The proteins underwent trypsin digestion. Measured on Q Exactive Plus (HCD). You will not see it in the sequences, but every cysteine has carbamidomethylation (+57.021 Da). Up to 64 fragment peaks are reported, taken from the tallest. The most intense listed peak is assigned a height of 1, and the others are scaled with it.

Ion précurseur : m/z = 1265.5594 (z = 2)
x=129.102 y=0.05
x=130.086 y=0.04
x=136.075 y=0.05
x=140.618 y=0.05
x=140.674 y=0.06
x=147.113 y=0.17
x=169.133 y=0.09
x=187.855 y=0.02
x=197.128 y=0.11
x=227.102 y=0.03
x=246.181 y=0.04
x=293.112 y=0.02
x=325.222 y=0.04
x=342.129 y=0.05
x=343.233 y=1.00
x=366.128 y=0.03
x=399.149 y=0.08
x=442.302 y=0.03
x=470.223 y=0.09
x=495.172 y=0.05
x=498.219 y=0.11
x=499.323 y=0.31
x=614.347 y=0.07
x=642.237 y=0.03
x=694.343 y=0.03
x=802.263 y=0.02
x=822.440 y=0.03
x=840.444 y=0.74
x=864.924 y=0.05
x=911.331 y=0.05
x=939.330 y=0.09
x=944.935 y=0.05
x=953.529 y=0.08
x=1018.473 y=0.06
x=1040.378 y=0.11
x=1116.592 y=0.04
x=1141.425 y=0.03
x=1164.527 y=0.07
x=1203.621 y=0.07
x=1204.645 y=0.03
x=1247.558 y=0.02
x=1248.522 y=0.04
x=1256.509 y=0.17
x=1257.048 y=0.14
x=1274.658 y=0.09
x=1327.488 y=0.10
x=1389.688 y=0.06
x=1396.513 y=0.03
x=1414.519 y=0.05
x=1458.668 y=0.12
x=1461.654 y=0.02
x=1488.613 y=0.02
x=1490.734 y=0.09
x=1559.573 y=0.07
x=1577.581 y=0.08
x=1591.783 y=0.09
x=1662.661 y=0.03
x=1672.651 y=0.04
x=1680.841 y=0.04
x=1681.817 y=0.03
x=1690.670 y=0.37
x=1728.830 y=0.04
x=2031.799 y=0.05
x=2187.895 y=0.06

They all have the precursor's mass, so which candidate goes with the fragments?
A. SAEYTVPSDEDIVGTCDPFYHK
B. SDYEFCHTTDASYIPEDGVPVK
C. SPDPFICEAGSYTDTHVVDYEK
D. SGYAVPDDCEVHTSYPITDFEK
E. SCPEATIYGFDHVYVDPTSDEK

Choice B (SDYEFCHTTDASYIPEDGVPVK).

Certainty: 0.99
Annotated peaks:
m/z 147.113: y(1)
m/z 246.181: y(2)
m/z 343.233: y(3)
m/z 442.302: y(4)
m/z 499.323: y(5)
m/z 614.347: y(6)
m/z 840.444: y(8)
m/z 953.529: y(9)
m/z 1116.592: y(10)
m/z 1203.621: y(11)
m/z 1274.658: y(12)
m/z 1389.688: y(13)
m/z 1490.734: y(14)
m/z 1591.783: y(15)
m/z 1728.830: y(16)
m/z 864.924: y(16)^2
m/z 944.935: y(17)^2
m/z 1018.473: y(18)^2
m/z 1164.527: y(20)^2
m/z 366.128: b(3)
m/z 495.172: b(4)
m/z 642.237: b(5)
m/z 802.263: b(6)
m/z 939.330: b(7)
m/z 1040.378: b(8)
m/z 1141.425: b(9)
m/z 1327.488: b(11)
m/z 1414.519: b(12)
m/z 1577.581: b(13)
m/z 1690.670: b(14)
m/z 2031.799: b(17)
m/z 2187.895: b(19)
m/z 129.102: y(1)-H2O
m/z 130.086: y(1)-NH3
m/z 325.222: y(3)-H2O
m/z 822.440: y(8)-H2O
m/z 1396.513: b(12)-H2O
m/z 1559.573: b(13)-H2O
m/z 1672.651: b(14)-H2O
m/z 911.331: a(7)
m/z 1662.661: a(14)
m/z 1257.048: parent-NH3^2
m/z 169.133: VP-CO internal
m/z 197.128: VP internal
m/z 227.102: PE internal
m/z 293.112: YE internal
m/z 342.129: PED internal
m/z 399.149: PEDG internal
m/z 498.219: PEDGV internal
m/z 136.075: imm Y